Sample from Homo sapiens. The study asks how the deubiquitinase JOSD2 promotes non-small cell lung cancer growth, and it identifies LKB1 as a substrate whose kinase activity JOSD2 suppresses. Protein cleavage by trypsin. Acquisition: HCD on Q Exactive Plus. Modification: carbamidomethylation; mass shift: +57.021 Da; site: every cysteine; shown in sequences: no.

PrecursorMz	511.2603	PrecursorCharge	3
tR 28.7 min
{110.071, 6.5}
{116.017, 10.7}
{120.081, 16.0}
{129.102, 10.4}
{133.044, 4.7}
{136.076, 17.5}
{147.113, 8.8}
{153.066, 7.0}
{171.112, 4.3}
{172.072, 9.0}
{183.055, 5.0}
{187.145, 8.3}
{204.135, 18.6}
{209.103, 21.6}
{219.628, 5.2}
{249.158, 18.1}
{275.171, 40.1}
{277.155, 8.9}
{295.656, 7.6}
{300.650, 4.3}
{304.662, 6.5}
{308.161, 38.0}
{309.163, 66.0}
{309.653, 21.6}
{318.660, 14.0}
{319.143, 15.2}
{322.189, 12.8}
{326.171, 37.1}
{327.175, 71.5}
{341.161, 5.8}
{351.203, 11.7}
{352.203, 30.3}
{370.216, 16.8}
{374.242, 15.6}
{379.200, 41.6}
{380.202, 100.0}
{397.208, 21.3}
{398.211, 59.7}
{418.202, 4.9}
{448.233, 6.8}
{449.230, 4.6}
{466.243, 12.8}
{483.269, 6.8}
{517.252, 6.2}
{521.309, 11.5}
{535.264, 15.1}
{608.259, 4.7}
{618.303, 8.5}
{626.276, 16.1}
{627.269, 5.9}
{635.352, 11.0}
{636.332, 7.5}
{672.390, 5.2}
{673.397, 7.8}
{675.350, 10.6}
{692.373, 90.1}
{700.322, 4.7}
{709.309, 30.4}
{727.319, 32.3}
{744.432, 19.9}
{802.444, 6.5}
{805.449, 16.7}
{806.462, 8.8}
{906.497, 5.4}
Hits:
#1 AHLGSCTLGNFVAGK | 99%
Formula: C66H106N20O20S; Theoretical neutral mass: 1530.7613 Da; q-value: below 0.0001; Protein: Zinc finger protein 512 (ZNF512, Q96ME7); Order taken from the database: A1-H2, G4-S5
Matched peaks: 147.113 = y1, 204.135 = y2, 275.171 = y3, 374.242 = y4, 521.309 = y5, 635.352 = y6, 692.373 = y7, 805.449 = y8, 906.497 = y9, 209.103 = b2, 322.189 = b3, 466.243 = b5, 626.276 = b6, 727.319 = b7, 129.102 = y1-H2O, 675.350 = y7-NH3, 448.233 = b5-H2O, 608.259 = b6-H2O, 709.309 = b7-H2O, 319.143 = int. GNF, 110.071 = immonium H, 120.081 = immonium F, 133.044 = immonium C(cam)